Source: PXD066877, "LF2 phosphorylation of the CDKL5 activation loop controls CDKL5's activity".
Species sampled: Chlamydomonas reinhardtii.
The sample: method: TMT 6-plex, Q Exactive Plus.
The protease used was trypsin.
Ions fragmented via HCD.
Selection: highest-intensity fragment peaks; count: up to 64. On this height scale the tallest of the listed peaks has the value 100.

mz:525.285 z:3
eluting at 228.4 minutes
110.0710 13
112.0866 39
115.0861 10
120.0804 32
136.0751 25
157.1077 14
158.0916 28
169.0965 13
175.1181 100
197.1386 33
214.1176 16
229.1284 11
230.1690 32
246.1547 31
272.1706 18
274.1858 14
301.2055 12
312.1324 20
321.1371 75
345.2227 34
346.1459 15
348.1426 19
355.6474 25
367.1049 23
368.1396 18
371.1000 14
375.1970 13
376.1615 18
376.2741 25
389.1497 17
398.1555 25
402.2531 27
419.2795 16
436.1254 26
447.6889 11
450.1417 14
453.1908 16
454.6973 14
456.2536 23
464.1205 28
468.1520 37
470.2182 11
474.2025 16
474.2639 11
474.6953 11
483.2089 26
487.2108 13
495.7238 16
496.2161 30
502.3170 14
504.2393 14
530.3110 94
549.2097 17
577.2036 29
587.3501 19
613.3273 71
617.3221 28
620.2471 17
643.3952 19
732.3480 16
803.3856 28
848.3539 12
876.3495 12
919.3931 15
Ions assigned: {"175.1181": "y1", "246.1547": "y2", "375.1970": "y3", "504.2393": "y4", "617.3221": "y5", "732.3480": "y6", "803.3856": "y7", "301.2055": "b1", "402.2531": "b2", "530.3110": "b3", "643.3952": "b4", "157.1077": "y1-H2O", "158.0916": "y1-NH3", "229.1284": "y2-NH3", "487.2108": "y4-NH3", "502.3170": "a3", "112.0866": "immonium R-NH3", "230.1690": "intact tag"}
Match: [+229.1629]-ATQLQADLEEAR (confident)
Mods: a TMT 6/10/11-plex tag on the N-terminus
Formula: C63[13C]4H113N18[15N]O24
Calculated mass: 1572.8310 Da
Cleavages seen: 11 of 11
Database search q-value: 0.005
Source protein: C2 domain-containing protein (CHLRE_06g254850v5, A0A2K3DM86)
Residues: 991-1002
Protein's organism: Chlamydomonas reinhardtii
Neutral mass: 1572.833 Da